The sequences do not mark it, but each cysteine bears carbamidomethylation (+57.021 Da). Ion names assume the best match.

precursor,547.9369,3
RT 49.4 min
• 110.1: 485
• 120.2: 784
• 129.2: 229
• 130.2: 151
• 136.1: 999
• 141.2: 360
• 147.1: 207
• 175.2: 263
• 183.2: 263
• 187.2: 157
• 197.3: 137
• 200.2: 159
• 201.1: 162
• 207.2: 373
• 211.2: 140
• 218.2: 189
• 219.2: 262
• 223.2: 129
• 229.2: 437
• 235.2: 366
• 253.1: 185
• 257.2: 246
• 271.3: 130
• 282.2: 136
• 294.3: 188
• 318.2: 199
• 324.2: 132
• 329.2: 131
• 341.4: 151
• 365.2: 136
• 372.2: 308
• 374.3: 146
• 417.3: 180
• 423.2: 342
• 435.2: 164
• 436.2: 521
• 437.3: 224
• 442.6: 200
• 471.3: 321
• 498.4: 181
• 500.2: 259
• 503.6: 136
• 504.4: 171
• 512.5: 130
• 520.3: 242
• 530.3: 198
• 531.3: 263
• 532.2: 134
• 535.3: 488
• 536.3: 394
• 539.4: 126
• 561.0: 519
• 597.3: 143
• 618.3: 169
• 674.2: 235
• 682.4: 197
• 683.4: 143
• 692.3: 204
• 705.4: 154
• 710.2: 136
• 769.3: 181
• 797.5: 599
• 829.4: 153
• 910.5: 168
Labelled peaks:
y1: 147.1
y2: 218.2
y3: 365.2
y3++: 183.2
y4: 436.2
y5: 535.3
y6: 682.4
y7: 769.3
b4: 423.2
b7: 710.2
y1-H2O: 129.2
y2-H2O: 200.2
y2-NH3: 201.1
immonium H: 110.1
immonium F: 120.2
immonium Y: 136.1
What it could be:
1) VAHDISSYSFVAM(ox)AK (confidence 99%)
Mods: oxidation on M13
Elemental formula: C73H112N18O23S
Calculated mass: 1640.7868 Da
Error: +1.2 ppm
Backbone bonds with an ion: 9 of 14
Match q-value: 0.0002
Neutral mass: 1640.789 Da
Residues the ladder does not order: V1-D4, I5-S7

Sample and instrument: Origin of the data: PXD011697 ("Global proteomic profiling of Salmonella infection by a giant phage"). The specimen is from Salmonella phage SPN3US. Recorded for this sample: material: cells; medium: M9CA medium with glucose. Digested with trypsin. The spectra were recorded on Orbitrap Fusion Lumos. Expect fragment mass errors of up to 0.5 m/z.